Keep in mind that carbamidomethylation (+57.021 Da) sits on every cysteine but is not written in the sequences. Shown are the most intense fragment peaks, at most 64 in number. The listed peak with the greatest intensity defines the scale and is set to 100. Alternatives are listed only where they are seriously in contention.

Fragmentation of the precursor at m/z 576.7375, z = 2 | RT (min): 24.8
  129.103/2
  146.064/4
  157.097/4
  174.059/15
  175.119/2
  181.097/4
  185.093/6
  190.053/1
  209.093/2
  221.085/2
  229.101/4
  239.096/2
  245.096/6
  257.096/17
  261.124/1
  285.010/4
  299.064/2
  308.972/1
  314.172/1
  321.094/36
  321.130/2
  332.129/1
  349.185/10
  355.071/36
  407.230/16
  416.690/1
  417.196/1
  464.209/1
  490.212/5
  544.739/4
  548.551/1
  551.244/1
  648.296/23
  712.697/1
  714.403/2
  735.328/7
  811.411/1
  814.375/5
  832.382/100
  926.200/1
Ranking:
1) [Acetyl]-MM[Oxidation]PSPSDSSR, very strong
Calculated monoisotopic mass: 1151.4587 Da; Mass error: +1.5 ppm; Explained intensity: 74%; Bond coverage: 8 of 9; Protein: Protein ENTREP3 (ENTREP3, P81408); Species: Homo sapiens; Measured neutral mass: 1151.460 Da
Fragment matches: y1 (175.12), y3 (349.19), y4 (464.21), y5 (551.24), y6 (648.30), y7 (735.33), y8 (832.38), y8²⁺ (416.69), y9²⁺ (490.21), b1 (174.06), b2 (321.09), y8-H2O (814.38), b2-CH4SO (257.10), a1 (146.06), prec-CH4SO²⁺ (544.74), PS-CO internal (157.10), PS internal (185.09), M[Oxidation]P internal (245.10), M[Oxidation]PS internal (332.13)

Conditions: The sample analysed here came from Homo sapiens. The peptides come from proteins digested with trypsin. Fragmentation mode: HCD.